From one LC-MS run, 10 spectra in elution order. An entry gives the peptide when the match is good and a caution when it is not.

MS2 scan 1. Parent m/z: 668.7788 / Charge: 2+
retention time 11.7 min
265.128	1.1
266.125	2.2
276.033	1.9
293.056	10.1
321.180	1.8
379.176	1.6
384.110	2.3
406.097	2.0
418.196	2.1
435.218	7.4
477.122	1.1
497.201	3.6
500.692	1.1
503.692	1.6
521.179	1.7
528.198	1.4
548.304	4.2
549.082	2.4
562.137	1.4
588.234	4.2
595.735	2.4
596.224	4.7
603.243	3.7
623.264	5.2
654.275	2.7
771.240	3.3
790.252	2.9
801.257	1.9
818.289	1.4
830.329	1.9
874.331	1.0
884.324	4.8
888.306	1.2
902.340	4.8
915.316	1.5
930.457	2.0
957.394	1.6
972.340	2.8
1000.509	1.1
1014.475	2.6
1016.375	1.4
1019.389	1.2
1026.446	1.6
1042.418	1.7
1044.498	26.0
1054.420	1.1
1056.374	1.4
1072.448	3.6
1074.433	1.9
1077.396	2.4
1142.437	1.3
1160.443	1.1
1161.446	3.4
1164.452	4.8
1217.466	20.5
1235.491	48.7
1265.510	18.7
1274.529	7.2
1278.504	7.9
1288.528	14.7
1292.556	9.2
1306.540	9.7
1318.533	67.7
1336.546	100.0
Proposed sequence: QHNQDLINSSK with an iron(III) ion in place of three protons (+52.911 Da); the site is not settled
Probability correct: 40%
Fragment ions:
321.180: y3
435.218: y4
548.304: y5
957.394: y8
266.125: b2
902.340: b7
1016.375: b8
595.735: b10²⁺
418.196: y4-NH3
1054.420: y9-NH3
596.224: y10-NH3²⁺
771.240: b6-H2O
884.324: b7-H2O
1336.546: p

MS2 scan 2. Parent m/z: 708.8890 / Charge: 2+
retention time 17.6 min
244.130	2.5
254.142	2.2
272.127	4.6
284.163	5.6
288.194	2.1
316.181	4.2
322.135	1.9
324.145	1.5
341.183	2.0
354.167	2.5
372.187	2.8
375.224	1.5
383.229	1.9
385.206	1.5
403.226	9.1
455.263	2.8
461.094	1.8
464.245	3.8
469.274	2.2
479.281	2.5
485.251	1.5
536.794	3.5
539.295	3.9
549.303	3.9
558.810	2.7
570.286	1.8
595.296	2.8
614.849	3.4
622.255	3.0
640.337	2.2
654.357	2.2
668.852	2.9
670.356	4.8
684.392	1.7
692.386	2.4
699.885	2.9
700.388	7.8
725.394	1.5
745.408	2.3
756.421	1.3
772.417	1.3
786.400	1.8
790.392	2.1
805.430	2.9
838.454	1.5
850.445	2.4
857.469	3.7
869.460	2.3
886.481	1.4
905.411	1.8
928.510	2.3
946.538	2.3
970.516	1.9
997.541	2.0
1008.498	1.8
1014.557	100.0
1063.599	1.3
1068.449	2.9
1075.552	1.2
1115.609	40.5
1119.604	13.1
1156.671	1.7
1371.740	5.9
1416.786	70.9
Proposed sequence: STLTPTAK[Carbamidomethyl]ANLDK
Probability correct: 75%
Fragment ions:
375.224: y3
1014.557: y9
1115.609: y10
614.849: y11²⁺
857.469: b8
928.510: b9
244.130: y2-H2O
997.541: y9-NH3
549.303: y10-H2O²⁺
284.163: b3-H2O
385.206: b4-H2O
699.885: p-H2O²⁺
455.263: internal-PTAK[Carbamidomethyl]
640.337: internal-PTAK[Carbamidomethyl]AN

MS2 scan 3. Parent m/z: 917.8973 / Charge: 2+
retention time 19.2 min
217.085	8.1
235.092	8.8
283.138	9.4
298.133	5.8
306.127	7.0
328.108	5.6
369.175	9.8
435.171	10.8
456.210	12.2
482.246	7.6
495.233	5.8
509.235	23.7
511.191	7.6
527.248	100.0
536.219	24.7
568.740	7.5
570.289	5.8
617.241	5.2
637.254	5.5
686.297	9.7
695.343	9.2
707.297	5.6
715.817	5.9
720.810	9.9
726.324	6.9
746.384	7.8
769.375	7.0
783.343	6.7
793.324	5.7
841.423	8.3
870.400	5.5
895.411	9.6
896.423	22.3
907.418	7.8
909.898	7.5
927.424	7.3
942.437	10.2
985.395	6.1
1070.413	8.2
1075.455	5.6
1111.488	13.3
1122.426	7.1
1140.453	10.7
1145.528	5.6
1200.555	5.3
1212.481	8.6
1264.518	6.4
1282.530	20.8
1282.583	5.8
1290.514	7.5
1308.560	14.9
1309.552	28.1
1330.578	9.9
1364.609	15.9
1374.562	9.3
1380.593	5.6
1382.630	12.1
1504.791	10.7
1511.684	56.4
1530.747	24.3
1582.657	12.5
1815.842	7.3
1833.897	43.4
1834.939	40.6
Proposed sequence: GTAPEAPAAESESTTEASE
Probability correct: 99%
Fragment ions:
235.092: y2
306.127: y3
435.171: y4
536.219: y5
1140.453: y11
1308.560: y13
456.210: b5
527.248: b6
695.343: b8
895.411: b10
1111.488: b12
217.085: y2-H2O
1122.426: y11-H2O
1290.514: y13-H2O
509.235: b6-H2O
1382.630: b15-H2O
1582.657: b17-H2O
369.175: internal-APEA

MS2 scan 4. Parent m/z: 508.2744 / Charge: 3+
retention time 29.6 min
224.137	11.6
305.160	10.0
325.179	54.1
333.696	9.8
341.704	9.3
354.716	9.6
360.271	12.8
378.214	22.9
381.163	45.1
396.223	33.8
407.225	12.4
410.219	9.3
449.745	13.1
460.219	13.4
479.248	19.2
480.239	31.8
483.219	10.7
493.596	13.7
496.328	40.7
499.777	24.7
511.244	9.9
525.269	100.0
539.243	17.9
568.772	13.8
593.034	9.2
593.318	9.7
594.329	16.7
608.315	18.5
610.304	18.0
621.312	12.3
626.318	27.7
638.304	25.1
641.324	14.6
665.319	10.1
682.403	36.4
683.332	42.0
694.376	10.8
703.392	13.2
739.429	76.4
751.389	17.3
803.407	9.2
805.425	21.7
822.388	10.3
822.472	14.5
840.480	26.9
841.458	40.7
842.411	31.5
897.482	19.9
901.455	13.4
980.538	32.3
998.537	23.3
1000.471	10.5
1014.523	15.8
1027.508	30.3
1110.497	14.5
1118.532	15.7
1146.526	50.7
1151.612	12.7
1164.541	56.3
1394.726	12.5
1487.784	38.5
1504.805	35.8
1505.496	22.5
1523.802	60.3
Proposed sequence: QLT[Dehydrated]AETGTGWHVIK
Probability correct: 75%
Other candidates: QLTAE[Dehydrated]TGTGWHVIK (10%)
Positional isomers that this scan does not fully resolve.
Fragment ions (best match):
496.328: y4
682.403: y5
341.704: y5²⁺
739.429: y6
840.480: y7
897.482: y8
998.537: y9
499.777: y9²⁺
641.324: y12²⁺
1394.726: y13
396.223: b4
525.269: b5
626.318: b6
683.332: b7
1164.541: b11
822.472: y7-H2O
980.538: y9-H2O
224.137: b2-H2O
378.214: b4-H2O
608.315: b6-H2O
665.319: b7-H2O
1146.526: b11-H2O
381.163: internal-GWH

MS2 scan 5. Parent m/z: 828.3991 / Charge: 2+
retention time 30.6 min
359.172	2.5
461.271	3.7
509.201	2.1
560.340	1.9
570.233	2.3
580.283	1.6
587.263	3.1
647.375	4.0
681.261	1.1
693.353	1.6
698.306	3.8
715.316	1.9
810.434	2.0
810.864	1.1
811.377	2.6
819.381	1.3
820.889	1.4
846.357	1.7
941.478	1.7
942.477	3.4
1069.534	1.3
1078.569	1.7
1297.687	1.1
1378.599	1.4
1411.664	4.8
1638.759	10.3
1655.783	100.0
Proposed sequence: PFNNNQMYSVNSIK
Probability correct: 99%
Fragment ions:
461.271: y4
560.340: y5
647.375: y6
810.434: y7
941.478: y8
1069.534: y9
1411.664: y12
359.172: b3
587.263: b5
715.316: b6
846.357: b7
570.233: b5-NH3
1655.783: p

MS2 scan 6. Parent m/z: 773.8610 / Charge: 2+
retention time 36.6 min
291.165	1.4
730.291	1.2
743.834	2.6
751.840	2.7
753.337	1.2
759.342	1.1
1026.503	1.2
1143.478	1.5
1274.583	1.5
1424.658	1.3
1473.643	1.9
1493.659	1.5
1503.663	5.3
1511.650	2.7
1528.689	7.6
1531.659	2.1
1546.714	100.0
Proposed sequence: NGTSSGNFLNELSGK, carrying a sodium ion in place of a proton (+21.982 Da) at an undetermined site
Probability correct: 40%
Fragment ions:
291.165: y3
1274.583: y12
1143.478: b11
1026.503: y9-NH3
1546.714: p

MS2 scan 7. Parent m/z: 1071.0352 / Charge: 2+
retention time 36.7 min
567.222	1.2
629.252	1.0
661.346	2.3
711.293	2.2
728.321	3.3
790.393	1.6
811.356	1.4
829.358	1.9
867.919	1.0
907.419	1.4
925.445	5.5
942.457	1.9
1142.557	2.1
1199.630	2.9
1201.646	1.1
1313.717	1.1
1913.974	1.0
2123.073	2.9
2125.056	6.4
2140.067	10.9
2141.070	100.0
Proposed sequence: LDDNGNVTLGAPAIEGASVEAK
Probability correct: 90%
Fragment ions:
661.346: y7
790.393: y8
1199.630: y13
629.252: b6
728.321: b7
829.358: b8
942.457: b9
711.293: b7-NH3
811.356: b8-H2O
2141.070: p

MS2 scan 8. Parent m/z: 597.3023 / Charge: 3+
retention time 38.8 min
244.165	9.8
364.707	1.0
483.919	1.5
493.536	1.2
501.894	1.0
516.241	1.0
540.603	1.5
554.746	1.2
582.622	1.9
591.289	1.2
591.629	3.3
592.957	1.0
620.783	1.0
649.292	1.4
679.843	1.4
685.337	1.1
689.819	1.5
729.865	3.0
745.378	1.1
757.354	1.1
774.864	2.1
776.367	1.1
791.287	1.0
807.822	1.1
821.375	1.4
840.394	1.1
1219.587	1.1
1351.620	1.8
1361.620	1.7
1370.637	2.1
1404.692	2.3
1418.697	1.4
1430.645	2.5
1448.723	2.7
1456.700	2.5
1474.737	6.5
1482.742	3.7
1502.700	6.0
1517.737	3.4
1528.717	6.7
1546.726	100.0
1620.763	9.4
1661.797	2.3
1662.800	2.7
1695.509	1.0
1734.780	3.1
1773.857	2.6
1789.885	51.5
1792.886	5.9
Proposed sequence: no reliable match

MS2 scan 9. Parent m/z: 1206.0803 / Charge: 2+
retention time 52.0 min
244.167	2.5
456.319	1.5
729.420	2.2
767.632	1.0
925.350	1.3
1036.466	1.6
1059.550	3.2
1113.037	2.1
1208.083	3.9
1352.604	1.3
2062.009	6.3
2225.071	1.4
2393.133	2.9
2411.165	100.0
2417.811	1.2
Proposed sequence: SVYGPQGTNMFGLSGWN[Deamidated]GTIVPK
Probability correct: 85%
Fragment ions:
244.167: y2
456.319: y4
729.420: y7
1059.550: y10
2062.009: y20
2225.071: y21
1113.037: y21²⁺
2411.165: p

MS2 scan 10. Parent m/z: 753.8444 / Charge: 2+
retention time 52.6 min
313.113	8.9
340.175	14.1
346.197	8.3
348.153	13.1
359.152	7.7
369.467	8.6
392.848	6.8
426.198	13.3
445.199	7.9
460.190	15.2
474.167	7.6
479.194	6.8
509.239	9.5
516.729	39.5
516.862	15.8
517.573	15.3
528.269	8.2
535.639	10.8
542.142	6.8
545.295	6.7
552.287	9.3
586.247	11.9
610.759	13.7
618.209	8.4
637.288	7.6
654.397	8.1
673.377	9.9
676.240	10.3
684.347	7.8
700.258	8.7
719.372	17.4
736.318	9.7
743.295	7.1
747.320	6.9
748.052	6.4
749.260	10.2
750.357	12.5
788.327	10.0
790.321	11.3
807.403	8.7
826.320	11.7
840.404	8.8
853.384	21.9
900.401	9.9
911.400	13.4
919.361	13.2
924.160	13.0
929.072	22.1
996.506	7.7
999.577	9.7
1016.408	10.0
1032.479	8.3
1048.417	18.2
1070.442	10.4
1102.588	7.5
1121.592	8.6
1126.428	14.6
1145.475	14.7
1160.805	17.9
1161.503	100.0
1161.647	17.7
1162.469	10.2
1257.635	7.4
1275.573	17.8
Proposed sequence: LGDNADMAMIELVD
Probability correct: 60%
Fragment ions:
346.197: y3
719.372: y6
586.247: b6
788.327: b8
919.361: b9
1161.503: b11
700.258: b7-NH3

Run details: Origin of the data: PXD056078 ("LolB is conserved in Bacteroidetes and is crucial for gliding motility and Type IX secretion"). This one is from Flavobacterium johnsoniae. Outer membrane fractions of Flavobacterium johnsoniae wild type and lolA1 or lolB1 deletion strains grown in rich CYE medium were compared by label-free proteomics. The aim was to see which outer membrane proteins and lipoproteins, especially gliding and Type IX secretion components, depend on LolA1 and LolB1. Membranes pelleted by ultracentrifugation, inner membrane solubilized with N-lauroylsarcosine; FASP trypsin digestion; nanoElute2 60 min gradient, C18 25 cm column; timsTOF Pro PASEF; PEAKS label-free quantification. The digest was prepared with trypsin. MS instrument: timsTOF Pro.